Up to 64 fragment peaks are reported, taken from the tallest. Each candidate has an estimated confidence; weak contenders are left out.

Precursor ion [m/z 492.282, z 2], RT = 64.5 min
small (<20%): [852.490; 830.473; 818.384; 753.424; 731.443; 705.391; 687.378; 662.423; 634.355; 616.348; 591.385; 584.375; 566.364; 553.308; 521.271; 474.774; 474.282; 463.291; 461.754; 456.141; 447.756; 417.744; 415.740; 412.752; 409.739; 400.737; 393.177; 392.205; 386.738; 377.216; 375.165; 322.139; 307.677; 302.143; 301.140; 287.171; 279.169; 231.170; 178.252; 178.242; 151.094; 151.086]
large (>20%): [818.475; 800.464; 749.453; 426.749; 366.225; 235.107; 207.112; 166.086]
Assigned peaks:
166.086  y1
207.112  a2
235.107  b2
279.169  y2
287.171  SAK internal
322.139  b3
366.225  y7-H2O(2+)
375.165  b4-H2O
393.177  b4
400.737  b8-H2O(2+)
409.739  b8(2+)
447.756  y8-H2O(2+)
463.291  y4
521.271  b5
591.385  y5
616.348  b6-H2O
634.355  b6
662.423  y6
687.378  b7-H2O
705.391  b7
731.443  y7-H2O
749.453  y7
800.464  b8-H2O
818.475  b8
Potential peptides:
- AYSAKIALF, 0.99
Molecular formula: C48H74N10O12; Cleavages seen: 7 of 8; Observed mass: 982.549 Da; Order taken from the database: A1-Y2

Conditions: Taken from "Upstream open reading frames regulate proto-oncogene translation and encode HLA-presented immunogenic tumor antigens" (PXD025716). This sample is of Homo sapiens origin. No protease step here; the peptides were measured undigested. Fragmentation mode: CID.